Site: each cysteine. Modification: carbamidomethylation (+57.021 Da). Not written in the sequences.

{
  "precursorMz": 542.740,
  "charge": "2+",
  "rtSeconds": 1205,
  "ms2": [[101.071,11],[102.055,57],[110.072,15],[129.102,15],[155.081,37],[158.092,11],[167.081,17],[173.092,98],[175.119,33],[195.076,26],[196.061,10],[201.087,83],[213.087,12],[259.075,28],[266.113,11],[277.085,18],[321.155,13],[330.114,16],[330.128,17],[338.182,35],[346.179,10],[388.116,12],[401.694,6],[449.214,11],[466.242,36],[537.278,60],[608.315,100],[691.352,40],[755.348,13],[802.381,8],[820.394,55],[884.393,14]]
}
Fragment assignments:
y1 +R 175.12
y2 +Y 338.18
y3 +Q 466.24
y4 +A 537.28
y5 +A 608.32
y6 +M[+15.9949] 755.35
y7 +E 884.39
b2 +AE 201.09
b3 +E 330.13
y1-NH3 158.09
y2-NH3 321.16
y3-NH3 449.21
y6-CH4SO 691.35
y7-CH4SO 820.39
a2 173.09
EM[+15.9949]-H2O internal 259.08
EM[+15.9949] internal 277.09
imm Q 101.07
imm E 102.06
First choice: AEEM[+15.9949]AAQYR
Estimated confidence: 99%
Lower-ranked matches: none
Modified residues: oxidation on M4
Calculated monoisotopic mass: 1083.4655 Da
Matched intensity: 79%
Cleavages seen: 7 of 8
Protein match: Small ribosomal subunit protein bS1 (rpsA, P46228)
Residues: 285-293
Organism: Synechococcus sp.
Stretches of unproven order: A1-E2

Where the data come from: In terms of species, the sample is from Synechococcus elongatus PCC 7942 = FACHB-805. The sample: strain: PCC 7942; material: isolated thylakoid membranes; genotype: wild type; medium: BG11; treatment: growth light (40 µmol photons m-2 s-1); time: 14 days. Digestion was done with trypsin. Analysis was carried out on Q Exactive.